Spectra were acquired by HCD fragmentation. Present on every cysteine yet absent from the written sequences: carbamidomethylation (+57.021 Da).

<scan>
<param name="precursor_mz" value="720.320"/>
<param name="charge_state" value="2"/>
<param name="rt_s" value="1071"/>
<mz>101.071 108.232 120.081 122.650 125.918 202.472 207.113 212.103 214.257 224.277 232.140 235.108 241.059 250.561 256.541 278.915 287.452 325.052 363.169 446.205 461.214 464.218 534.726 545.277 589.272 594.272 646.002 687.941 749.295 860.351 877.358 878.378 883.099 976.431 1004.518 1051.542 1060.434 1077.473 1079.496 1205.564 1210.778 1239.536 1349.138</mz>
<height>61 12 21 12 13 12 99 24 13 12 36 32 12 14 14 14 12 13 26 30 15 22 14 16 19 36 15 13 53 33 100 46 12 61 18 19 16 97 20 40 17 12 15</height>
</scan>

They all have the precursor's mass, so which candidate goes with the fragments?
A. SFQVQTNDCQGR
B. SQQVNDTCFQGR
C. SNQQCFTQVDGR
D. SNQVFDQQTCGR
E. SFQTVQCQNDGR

(E)
Matched b and y ions by option: 5 for A, 1 for B, 1 for C, 1 for D and 10 for E.

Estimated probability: 99%
Annotated peaks: 877.36 is y7, 207.11 is a2, 1077.47 is y9, 976.43 is y8, 101.07 is imm Q, 749.30 is y6, 594.27 is y10-H2O++, 232.14 is y2, 235.11 is b2, 446.21 is b4-H2O, 363.17 is b3, 464.22 is b4, 120.08 is imm F, 589.27 is y5, 545.28 is b5-H2O, 1060.43 is y9-NH3, 461.21 is y4